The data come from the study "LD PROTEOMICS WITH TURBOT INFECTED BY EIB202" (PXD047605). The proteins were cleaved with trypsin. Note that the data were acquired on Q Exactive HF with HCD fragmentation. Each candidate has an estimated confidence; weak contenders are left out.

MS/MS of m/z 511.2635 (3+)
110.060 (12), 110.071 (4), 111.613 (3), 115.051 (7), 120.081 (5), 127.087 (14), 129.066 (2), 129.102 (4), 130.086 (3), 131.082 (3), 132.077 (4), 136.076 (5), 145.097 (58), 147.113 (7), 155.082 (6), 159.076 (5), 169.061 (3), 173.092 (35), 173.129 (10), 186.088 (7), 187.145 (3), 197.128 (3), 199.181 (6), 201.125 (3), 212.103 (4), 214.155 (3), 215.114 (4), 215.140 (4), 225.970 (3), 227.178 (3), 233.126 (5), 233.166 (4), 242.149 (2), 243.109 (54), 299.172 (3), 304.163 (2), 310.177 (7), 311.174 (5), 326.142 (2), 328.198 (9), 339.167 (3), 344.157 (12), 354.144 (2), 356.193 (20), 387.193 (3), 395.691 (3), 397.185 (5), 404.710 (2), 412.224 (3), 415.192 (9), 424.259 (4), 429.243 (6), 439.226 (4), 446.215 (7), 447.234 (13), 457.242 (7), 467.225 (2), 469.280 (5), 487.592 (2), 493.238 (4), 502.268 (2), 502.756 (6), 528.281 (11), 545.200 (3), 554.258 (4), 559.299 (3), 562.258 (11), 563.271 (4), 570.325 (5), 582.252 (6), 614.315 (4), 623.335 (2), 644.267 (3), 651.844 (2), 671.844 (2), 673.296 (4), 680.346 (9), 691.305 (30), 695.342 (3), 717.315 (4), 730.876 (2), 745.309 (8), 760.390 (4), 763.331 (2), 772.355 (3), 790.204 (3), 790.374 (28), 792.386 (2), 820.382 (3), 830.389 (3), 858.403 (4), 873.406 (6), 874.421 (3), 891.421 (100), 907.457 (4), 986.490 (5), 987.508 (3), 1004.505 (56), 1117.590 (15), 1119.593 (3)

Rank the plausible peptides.
ATGGQIITVEDHYK
Confidence: near certain, 99%
Other contenders: none

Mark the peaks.
110.071 -> immonium H | 115.051 -> int. GG | 129.102 -> y1-H2O | 130.086 -> y1-NH3 | 131.082 -> int. TG-CO | 136.076 -> immonium Y | 145.097 -> a2 | 147.113 -> y1 | 155.082 -> b2-H2O | 159.076 -> int. TG | 173.092 -> b2 | 173.129 -> int. TV-CO | 186.088 -> int. GQ | 187.145 -> int. IT-CO | 197.128 -> int. IT-H2O | 199.181 -> int. II-CO | 201.125 -> int. TV | 212.103 -> b3-H2O | 214.155 -> int. QI-CO | 215.140 -> int. IT | 227.178 -> int. II | 242.149 -> int. QI | 243.109 -> int. GGQ | 299.172 -> int. GQI | 310.177 -> y2 | 344.157 -> int. TGGQ | 356.193 -> int. GGQI | 395.691 -> y6++ | 397.185 -> b5-H2O | 415.192 -> b5 | 446.215 -> y7++ | 447.234 -> y3 | 502.756 -> y8++ | 528.281 -> b6 | 545.200 -> int. EDHY | 559.299 -> y9++ | 562.258 -> y4 | 651.844 -> y11++ | 673.296 -> y5-H2O | 680.346 -> y12++ | 691.305 -> y5 | 730.876 -> y13++ | 790.374 -> y6 | 873.406 -> y7-H2O | 891.421 -> y7 | 986.490 -> y8-H2O | 1004.505 -> y8 | 1117.590 -> y9

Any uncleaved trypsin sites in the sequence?
None present.

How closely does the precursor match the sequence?
The calculated m/z is 511.2632, so the error is +0.6 ppm.

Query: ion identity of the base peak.
Identity of m/z 891.421: y7 - the last 7 residues (TVEDHYK), charge 1+.